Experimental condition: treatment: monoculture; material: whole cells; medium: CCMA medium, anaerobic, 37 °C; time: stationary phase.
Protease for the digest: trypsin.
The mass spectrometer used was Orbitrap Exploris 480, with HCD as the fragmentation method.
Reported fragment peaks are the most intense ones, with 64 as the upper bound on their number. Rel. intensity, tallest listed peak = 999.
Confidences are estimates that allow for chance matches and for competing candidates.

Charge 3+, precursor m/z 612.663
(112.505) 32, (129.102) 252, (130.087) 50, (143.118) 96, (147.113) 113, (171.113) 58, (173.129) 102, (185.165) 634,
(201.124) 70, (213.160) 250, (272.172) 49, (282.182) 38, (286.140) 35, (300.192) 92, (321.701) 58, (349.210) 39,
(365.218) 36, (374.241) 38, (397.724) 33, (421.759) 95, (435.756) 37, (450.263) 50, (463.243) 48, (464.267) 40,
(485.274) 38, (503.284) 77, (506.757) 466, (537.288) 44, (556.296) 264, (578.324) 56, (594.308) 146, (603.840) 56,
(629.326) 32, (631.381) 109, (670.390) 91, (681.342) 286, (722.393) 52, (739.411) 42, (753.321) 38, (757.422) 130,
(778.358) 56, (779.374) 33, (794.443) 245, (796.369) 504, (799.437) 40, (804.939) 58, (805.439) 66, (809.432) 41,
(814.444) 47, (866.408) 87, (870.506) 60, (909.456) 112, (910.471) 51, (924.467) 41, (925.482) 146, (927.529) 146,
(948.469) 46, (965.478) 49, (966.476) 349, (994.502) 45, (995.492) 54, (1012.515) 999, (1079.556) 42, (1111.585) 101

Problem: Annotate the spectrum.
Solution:
| m/z | ion |
|---|---|
| 129.102 | b2++ |
| 130.087 | y1-NH3 |
| 147.113 | y1 |
| 286.140 | internal-DGI |
| 349.210 | y3 |
| 435.756 | b8++ |
| 464.267 | b9++ |
| 537.288 | y5 |
| 578.324 | b11++ |
| 594.308 | y6 |
| 670.390 | b6 |
| 681.342 | y7 |
| 739.411 | b7-H2O |
| 757.422 | b7 |
| 778.358 | y8-H2O |
| 796.369 | y8 |
| 870.506 | b8 |
| 909.456 | y9 |
| 927.529 | b9 |
| 948.469 | y10-H2O |
| 966.476 | y10 |
| 1079.556 | y11 |

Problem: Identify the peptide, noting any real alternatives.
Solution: KKQDGISLGLDSGSTTTK
Match probability: 99%
Other contenders: none close
Another precursor seems to contribute: IVSMYKENLK (2+), giving b2 213.160, b3 300.192, y3 374.241, y4 503.284, y5 631.381, b6 722.393, y6 794.443, y7 925.482, b8 965.478, y8 1012.515, y9 1111.585